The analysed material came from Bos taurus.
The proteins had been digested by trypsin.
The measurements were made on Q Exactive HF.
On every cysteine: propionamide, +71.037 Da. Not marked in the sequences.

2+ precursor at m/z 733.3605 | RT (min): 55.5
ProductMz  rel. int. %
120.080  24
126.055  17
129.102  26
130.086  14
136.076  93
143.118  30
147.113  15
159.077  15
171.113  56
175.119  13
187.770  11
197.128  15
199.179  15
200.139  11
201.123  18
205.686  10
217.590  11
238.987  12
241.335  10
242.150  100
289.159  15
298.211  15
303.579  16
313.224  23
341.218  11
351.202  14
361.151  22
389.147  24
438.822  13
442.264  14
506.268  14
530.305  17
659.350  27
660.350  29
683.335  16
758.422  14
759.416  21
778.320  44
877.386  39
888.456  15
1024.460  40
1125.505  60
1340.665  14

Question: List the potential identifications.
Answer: GLAVTFVSDENDAK (near certain)

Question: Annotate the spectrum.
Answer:
immonium F 120.080
y1-H2O 129.102
y1-NH3 130.086
a2 143.118
y1 147.113
b2 171.113
y2-H2O 200.139
y2-NH3 201.123
b3 242.150
a4 313.224
b4 341.218
b5 442.264
y7 778.320
y8 877.386
y9 1024.460
y10 1125.505

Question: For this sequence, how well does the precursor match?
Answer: That is an error of -2.2 ppm, since the calculated m/z is 733.3621.

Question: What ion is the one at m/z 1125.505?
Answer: m/z 1125.505 is y10: the last 10 residues (TFVSDENDAK), charge 1+.